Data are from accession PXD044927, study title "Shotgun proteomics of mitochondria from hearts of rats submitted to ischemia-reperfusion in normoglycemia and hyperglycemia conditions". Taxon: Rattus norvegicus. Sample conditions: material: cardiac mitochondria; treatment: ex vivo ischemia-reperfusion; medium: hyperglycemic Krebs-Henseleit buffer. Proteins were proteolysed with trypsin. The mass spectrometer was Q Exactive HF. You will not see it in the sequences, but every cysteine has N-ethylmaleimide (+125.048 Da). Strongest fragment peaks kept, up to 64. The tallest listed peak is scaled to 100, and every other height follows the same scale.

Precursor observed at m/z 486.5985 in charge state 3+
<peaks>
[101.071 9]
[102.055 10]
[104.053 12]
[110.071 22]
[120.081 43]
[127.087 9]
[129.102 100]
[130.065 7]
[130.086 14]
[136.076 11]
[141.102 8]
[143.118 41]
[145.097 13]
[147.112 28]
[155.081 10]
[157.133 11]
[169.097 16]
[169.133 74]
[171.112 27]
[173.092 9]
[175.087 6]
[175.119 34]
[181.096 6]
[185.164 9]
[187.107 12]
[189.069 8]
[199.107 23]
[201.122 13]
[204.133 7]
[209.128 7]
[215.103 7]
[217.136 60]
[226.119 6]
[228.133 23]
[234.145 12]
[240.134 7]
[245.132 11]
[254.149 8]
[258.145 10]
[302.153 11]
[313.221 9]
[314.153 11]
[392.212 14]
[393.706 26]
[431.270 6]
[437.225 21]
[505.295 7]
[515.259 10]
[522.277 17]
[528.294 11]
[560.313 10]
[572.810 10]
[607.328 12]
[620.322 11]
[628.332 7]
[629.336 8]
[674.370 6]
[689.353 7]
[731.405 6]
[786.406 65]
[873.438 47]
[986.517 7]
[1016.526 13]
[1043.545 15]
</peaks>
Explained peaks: [(175.119, "y1"), (431.270, "y3"), (560.313, "y4"), (689.353, "y5"), (786.406, "y6"), (393.706, "y6(2+)"), (873.438, "y7"), (437.225, "y7(2+)"), (986.517, "y8"), (1043.545, "y9"), (522.277, "y9(2+)"), (607.328, "y11(2+)"), (245.132, "b2"), (302.153, "b3"), (217.136, "a2"), (228.133, "int. GLG"), (240.134, "int. GLS-18"), (258.145, "int. GLS"), (101.071, "Imm-Q"), (102.055, "Imm-E"), (104.053, "Imm-M")]
Possible peptides: {"IMGLGLSPEEKQR": "99%"}
Chemical formula: C62H108N18O20S | Precursor error: +2.0 ppm | Explained intensity: 38% | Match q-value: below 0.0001 | Protein: Apoptosis-inducing factor 1, mitochondrial (Aifm1, Q9JM53) | Organism: Rattus norvegicus | Precursor neutral mass: 1456.774 Da